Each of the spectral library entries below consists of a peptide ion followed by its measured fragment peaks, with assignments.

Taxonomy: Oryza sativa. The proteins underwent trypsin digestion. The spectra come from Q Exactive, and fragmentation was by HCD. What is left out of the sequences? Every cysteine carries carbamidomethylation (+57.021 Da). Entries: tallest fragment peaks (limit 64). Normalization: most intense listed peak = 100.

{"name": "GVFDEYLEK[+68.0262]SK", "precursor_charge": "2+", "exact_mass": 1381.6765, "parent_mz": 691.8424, "peaks": [[100.377,2],[103.501,2],[113.293,2],[120.080,100,"imm. F"],[129.102,50,"a2"],[130.085,2,"y1-NH3"],[136.075,3,"imm. Y"],[147.113,3,"y1"],[152.106,34],[154.326,2],[156.903,2],[157.097,15,"b2"],[177.832,2],[217.097,4],[223.988,2],[234.143,9,"y2"],[235.106,9,"int(FD-CO)"],[245.075,4,"int(DE)"],[263.101,17,"int(FD)"],[286.150,2,"b3-H2O"],[326.168,3,"int(EK[+68.0262])"],[361.613,2],[392.145,7,"int(FDE)"],[408.138,8,"int(DEY)"],[430.263,20,"y3"],[439.250,3,"int(LEK[+68.0262])"],[450.295,2],[541.296,4,"y4-H2O"],[559.306,14,"y4"],[672.389,16,"y5"],[835.450,17,"y6"],[946.473,4],[964.494,4,"y7"],[1079.519,14,"y8"]]}
ID confidence: 0.90